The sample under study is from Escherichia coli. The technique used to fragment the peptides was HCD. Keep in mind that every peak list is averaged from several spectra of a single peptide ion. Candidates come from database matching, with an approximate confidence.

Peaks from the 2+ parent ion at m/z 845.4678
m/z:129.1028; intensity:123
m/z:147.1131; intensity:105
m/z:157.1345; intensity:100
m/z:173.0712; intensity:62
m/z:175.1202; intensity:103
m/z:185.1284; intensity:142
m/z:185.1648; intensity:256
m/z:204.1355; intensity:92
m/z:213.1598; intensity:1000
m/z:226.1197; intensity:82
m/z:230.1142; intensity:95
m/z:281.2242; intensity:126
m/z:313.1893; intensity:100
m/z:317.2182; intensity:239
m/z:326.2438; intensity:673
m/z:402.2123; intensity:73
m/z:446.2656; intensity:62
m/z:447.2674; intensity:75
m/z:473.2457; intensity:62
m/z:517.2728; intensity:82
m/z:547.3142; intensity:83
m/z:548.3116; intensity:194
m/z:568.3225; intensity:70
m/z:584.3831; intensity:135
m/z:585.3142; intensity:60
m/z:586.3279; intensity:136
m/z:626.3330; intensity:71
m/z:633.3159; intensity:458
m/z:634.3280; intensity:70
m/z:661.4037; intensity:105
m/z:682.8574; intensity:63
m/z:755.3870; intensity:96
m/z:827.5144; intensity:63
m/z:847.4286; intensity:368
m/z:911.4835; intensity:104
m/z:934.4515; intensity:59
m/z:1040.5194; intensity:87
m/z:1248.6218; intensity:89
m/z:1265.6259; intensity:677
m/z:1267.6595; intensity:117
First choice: VLLVPQEGVTHNAQGK - 0.99
Chemical formula: C74H124N22O23 | Calculated mass: 1688.9210 Da | Cleavages seen: 9 of 15 | Protein: Multidrug resistance protein MdtE (mdtE, P37636) | Protein's organism: Escherichia coli | Order not fixed by the main ion series: V1-L2, P5-Q6, G8-V9, T10-H11, N12-Q14
Explained peaks: y1-H2O = 129.1028; y1 = 147.1131; a2 = 185.1648; y2 = 204.1355; b2 = 213.1598; internal-PQ = 226.1197; b3 = 326.2438; y5 = 517.2728; y12²⁺ = 633.3159; y13²⁺ = 682.8574; y7 = 755.3870; y9 = 911.4835; y10 = 1040.5194; y12 = 1265.6259